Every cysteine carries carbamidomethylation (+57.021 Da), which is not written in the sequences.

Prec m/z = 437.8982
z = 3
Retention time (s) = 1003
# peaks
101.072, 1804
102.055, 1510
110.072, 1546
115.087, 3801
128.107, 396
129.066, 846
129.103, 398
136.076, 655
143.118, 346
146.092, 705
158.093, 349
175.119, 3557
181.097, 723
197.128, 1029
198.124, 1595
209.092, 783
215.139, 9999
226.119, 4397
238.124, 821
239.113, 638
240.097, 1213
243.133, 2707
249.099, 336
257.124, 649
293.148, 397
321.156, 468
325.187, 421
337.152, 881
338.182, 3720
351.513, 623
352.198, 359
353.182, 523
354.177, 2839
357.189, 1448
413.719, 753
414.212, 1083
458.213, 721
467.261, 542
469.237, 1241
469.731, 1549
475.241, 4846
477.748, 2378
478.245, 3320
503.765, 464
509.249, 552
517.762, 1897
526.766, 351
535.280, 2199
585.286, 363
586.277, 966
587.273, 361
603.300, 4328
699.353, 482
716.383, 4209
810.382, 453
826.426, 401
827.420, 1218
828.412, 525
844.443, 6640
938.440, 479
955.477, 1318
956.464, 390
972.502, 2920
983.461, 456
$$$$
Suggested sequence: IEPQQLQHYR
Probability correct: 65%
Could also be: LEPQQLQHYR (prob. 30%)
Precursor neutral mass: 1310.673 Da
Labelled peaks (first sequence):
101.072 Q immonium
102.055 E immonium
110.072 H immonium
136.076 Y immonium
158.093 y(1)-NH3
175.119 y(1)
198.124 int(PQ-CO)
215.139 a(2)
226.119 int(PQ)
238.124 y(3)^2
243.133 b(2)
257.124 int(QQ)
321.156 y(2)-NH3
338.182 y(2)
354.177 int(PQQ)
357.189 y(8)^3
414.212 y(6)-NH3^2
458.213 y(3)-NH3
467.261 int(PQQL)
475.241 y(3)
478.245 y(7)-NH3^2
526.766 y(8)-NH3^2
535.280 y(8)^2
585.286 y(4)-H2O
586.277 y(4)-NH3
603.300 y(4)
699.353 y(5)-NH3
716.383 y(5)
827.420 y(6)-NH3
844.443 y(6)
955.477 y(7)-NH3
972.502 y(7)

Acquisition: The biological material was derived from Methylomonas sp. Recorded for this sample: strain: DH-1; material: cells; medium: nitrate mineral salts medium with 20% methane. The protease here was trypsin. Tandem mass spectra were obtained on Q Exactive Plus by means of HCD fragmentation.